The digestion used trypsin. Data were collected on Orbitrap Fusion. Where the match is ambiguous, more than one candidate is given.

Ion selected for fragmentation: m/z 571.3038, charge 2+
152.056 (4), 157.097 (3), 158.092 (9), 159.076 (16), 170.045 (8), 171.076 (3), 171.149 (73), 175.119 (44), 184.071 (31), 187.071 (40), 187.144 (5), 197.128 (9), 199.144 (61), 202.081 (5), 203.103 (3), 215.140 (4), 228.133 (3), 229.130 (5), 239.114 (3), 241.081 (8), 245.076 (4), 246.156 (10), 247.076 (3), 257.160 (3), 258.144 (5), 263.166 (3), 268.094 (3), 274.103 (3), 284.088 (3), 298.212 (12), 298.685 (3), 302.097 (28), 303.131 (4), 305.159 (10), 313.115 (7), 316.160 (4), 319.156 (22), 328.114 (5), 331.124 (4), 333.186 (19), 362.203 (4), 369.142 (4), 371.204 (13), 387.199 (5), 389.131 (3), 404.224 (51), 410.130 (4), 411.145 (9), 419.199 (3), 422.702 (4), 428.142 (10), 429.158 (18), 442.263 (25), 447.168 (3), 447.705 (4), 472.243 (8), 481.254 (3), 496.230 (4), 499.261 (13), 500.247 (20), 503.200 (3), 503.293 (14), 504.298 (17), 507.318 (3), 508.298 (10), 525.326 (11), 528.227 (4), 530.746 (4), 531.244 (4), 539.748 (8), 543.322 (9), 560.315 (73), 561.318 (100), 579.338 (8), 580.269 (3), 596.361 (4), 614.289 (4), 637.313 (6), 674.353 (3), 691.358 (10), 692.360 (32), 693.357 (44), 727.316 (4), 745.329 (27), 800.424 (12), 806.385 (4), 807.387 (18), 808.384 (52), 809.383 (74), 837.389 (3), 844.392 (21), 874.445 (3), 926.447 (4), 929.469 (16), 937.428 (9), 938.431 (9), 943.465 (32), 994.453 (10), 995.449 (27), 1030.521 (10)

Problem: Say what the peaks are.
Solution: 362.203 is y3 +TNK, 499.261 is y4 +H, 614.289 is y5 +D, 745.329 is y6 +M, 844.392 is y7 +V, 422.702 is y7²⁺, 943.465 is y8 +V, 199.144 is b2 +VV, 298.212 is b3 +V, 481.254 is y4-H2O, 727.316 is y6-H2O, 926.447 is y8-NH3, 171.149 is a2

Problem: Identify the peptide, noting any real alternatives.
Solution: VVVVMDHTNK - 99%

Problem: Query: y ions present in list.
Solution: y3, y4, y5, y6, y7 and y8.

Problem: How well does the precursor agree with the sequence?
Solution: m/z (calc) = 571.3053; error = -2.7 ppm.